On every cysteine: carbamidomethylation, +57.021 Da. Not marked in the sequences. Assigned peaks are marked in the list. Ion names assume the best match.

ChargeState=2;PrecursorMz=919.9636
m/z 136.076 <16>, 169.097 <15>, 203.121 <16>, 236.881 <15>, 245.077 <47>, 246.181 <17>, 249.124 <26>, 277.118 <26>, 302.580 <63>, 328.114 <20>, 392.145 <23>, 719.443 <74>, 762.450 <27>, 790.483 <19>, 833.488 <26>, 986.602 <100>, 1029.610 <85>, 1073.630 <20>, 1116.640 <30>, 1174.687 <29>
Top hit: not identified

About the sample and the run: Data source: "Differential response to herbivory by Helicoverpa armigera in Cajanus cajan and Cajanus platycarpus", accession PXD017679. The sample comes from Cajanus cajan. Sample details: material: leaf. The digesting enzyme was trypsin. Spectra were acquired on Q Exactive HF.